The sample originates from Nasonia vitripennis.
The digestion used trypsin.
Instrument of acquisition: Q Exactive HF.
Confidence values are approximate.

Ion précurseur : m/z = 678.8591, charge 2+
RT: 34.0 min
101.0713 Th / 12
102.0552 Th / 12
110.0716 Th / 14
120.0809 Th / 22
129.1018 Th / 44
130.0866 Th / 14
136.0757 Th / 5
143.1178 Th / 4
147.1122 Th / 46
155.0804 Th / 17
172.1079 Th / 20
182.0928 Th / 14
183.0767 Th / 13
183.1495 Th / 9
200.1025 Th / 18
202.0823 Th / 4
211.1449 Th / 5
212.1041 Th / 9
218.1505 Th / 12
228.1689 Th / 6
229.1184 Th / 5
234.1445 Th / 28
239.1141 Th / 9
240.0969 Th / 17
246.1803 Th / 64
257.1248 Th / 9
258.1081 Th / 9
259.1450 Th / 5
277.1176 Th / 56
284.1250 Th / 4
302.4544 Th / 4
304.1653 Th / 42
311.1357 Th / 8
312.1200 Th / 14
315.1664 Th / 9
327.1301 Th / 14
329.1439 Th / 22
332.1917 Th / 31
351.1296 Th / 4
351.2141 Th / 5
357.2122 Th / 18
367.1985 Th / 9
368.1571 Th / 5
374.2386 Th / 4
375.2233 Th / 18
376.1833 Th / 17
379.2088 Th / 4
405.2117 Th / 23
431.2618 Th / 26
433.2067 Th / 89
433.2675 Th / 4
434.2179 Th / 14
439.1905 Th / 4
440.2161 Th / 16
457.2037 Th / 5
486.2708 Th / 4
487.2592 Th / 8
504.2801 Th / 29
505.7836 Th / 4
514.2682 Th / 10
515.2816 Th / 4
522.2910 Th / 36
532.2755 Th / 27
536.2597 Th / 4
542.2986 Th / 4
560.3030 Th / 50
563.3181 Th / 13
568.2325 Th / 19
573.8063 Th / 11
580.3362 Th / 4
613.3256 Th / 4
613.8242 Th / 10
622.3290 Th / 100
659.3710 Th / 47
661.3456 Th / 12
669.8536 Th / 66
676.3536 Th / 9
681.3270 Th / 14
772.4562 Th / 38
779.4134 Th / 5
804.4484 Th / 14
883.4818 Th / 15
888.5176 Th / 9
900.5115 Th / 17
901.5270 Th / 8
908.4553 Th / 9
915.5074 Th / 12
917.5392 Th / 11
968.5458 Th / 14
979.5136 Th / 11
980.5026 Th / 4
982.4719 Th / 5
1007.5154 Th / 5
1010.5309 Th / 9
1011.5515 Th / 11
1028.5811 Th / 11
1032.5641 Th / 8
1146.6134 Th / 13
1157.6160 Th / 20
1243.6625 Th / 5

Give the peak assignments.
147.1122: y1+
218.1505: y2+
332.1917: y3+
431.2618: y4+
560.3030: y5+
659.3710: y6+
772.4562: y7+
900.5115: y8+
1028.5811: y9+
1157.6160: y10+
200.1025: b2+
329.1439: b3+
457.2037: b4+
129.1018: y1-H2O+
130.0866: y1-NH3+
315.1664: y3-NH3+
542.2986: y5-H2O+
883.4818: y8-NH3+
1011.5515: y9-NH3+
505.7836: y9-H2O++
182.0928: b2-H2O+
183.0767: b2-NH3+
311.1357: b3-H2O+
312.1200: b3-NH3+
439.1905: b4-H2O+
568.2325: b5-NH3+
681.3270: b6-NH3+
779.4134: b7-H2O+
908.4553: b8-H2O+
1007.5154: b9-H2O+
101.0713: a1+
172.1079: a2+
669.8536: p-H2O++
102.0552: E immonium

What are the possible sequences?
{"QAEQQLVEVNAK": "99%"}

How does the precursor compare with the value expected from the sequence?
Error -0.6 ppm vs. calculated m/z 678.8595.

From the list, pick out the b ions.
b2, b3 and b4.